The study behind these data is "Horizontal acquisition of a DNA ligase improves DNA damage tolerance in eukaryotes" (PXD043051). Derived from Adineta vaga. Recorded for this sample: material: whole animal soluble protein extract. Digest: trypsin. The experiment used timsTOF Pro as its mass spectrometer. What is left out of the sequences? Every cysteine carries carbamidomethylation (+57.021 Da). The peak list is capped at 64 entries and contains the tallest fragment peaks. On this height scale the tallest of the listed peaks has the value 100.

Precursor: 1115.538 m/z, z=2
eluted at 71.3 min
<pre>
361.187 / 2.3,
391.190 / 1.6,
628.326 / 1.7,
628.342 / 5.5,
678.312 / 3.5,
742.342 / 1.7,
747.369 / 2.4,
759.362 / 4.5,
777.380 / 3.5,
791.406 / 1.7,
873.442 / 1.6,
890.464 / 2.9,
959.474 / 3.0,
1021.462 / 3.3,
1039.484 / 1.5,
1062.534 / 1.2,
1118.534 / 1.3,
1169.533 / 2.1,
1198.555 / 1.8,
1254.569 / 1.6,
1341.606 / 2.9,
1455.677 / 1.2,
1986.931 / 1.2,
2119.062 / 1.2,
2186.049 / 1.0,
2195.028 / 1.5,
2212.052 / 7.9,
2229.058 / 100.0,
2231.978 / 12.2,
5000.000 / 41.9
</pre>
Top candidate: NLYANTVLSGGTTM(ox)YPGIADR - 0.90
Mods: oxidation on M14
Observed mass: 2229.061 Da
Residues whose order the peaks leave open: N1-T6, V7-L8, G10-T12, T13-M14, P16-I18, A19-R21
Annotation:
628.342 y6
759.362 b7-NH3
777.380 y15++
1021.462 y9-H2O
959.474 b9-NH3
1341.606 y13
361.187 y3
791.406 y7
1254.569 y12
1039.484 y9